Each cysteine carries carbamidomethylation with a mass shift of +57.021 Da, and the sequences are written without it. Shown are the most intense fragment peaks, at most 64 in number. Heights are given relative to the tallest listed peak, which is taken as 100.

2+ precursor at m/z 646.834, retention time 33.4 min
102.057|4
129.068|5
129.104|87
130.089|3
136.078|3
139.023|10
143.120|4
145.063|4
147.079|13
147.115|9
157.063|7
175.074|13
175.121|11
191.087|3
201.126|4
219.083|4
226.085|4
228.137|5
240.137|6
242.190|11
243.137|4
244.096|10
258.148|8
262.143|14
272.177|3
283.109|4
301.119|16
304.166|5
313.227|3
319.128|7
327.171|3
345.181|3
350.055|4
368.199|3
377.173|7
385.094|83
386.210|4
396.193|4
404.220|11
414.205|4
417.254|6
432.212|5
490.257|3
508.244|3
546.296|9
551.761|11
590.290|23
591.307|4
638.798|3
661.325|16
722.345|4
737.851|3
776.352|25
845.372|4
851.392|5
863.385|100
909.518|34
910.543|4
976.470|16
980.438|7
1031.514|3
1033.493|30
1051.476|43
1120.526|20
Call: IKAEEMTIDDK
Match confidence: 0.99
Calculated mass: 1291.6330 Da; Share of listed intensity explained: 29%; Taxon: Carnobacterium divergens; Neutral mass: 1291.653 Da
Ion assignments: y1 at 147.115, y2 at 262.143, y3 at 377.173, y4 at 490.257, y5 at 591.307, y6 at 722.345, y7 at 851.392, y8 at 980.438, y9 at 1051.476, y10++ at 590.290, b2 at 242.190, b3 at 313.227, b9 at 1031.514, y1-H2O at 129.104, y1-NH3 at 130.089, imm(E) at 102.057
Another precursor seems to contribute: SSSGLSDDEIER, 2+, precursor 647.80. Ions: b2 at 175.074, y1 at 175.121, y2 at 304.166, b4 at 319.128, y3 at 417.254, b5 at 432.212, y4 at 546.296, y5 at 661.325, y6 at 776.352, y7 at 863.385, y8 at 976.470, y9 at 1033.493, y10 at 1120.526

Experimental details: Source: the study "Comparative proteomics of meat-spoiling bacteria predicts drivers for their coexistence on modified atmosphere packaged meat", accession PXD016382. Recorded for this sample: material: bacterial cells; medium: meat simulation medium; time: exponential growth phase. The digest was prepared with trypsin. Recorded with HCD fragmentation (instrument: Q Exactive HF-X).